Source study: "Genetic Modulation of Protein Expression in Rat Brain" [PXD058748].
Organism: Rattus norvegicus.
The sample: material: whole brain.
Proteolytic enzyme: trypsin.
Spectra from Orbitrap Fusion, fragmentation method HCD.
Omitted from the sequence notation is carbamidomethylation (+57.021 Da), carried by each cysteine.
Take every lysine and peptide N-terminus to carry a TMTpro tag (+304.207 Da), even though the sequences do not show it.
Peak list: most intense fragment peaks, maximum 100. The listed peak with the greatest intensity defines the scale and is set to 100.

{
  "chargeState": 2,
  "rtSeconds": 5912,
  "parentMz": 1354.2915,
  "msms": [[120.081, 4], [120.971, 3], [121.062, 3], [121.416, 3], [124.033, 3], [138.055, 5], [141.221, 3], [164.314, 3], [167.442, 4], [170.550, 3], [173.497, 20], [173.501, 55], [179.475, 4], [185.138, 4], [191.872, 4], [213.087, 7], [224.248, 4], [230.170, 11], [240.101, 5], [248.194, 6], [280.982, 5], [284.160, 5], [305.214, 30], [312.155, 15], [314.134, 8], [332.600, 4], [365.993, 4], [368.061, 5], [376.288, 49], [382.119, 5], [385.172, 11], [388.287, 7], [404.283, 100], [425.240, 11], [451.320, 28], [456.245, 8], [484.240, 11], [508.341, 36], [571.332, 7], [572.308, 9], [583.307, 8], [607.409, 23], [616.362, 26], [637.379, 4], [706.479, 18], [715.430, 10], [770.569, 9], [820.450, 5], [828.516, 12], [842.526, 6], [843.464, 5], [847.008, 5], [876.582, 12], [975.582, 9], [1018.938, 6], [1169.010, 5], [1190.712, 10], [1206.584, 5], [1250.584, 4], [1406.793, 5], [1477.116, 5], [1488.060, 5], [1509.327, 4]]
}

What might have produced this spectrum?
VPDVLFTTIDLPTDAVVVGK
Conf.: 0.99
Other contenders: n/a

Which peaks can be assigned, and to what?
ion	m/z
b1	404.283
a1	376.288
y2	508.341
cleaved tag	305.214
y1	451.320
b3	616.362
y3	607.409
y4	706.479
internal PDV	312.155
b5	828.516
y6	876.582
internal PTDAV	484.240
internal PTDA	385.172
internal PDVL	425.240
b4	715.430
b6	975.582
internal PDVLF	572.308
internal PTD	314.134
internal PTDAVV	583.307
internal PD	213.087
imm. F	120.081